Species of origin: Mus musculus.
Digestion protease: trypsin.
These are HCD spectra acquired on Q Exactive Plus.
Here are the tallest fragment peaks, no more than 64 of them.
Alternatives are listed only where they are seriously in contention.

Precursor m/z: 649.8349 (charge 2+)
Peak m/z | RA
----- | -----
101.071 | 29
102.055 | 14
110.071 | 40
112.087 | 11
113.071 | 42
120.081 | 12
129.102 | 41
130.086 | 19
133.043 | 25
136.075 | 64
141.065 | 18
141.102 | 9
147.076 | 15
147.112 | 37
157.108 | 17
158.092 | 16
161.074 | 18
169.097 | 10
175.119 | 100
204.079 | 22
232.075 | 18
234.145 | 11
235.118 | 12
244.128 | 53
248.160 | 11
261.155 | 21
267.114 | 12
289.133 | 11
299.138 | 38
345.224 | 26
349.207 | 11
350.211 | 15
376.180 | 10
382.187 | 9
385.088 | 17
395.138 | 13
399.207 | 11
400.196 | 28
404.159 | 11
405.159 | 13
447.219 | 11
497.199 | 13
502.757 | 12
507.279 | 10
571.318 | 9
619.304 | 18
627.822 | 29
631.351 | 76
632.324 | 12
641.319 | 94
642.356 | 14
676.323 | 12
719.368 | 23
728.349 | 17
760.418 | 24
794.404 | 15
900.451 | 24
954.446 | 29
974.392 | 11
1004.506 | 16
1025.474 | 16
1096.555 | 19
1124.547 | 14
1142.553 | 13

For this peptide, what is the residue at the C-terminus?
Arginine, R.

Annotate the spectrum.
175.119 = y1 +R, 345.224 = y3 +AV, 571.318 = y5 +PE, 900.451 = y8 +PMT, 1142.553 = y10 +NQ, 399.207 = b3 +RNQ, 728.349 = b6 +PMT, 954.446 = b8 +PE, 1025.474 = b9 +A, 1124.547 = b10 +V, 157.108 = y1-H2O, 158.092 = y1-NH3, 382.187 = b3-NH3, 1096.555 = a10, 641.319 = precursor-NH3^2, 101.071 = imm. Q, 102.055 = imm. E, 112.087 = imm. R-NH3

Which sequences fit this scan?
RNQPMTPEAVR, 99%

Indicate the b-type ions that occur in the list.
b3, b6, b8, b9 and b10.

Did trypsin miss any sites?
The missed-cleavage count is 1, with no cut after R1.

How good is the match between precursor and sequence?
The m/z should be 649.8353 in theory, so the error is -0.7 ppm.

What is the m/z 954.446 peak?
The ion observed at m/z 954.446 is b8. It represents the first 8 residues (RNQPMTPE), charge 1+.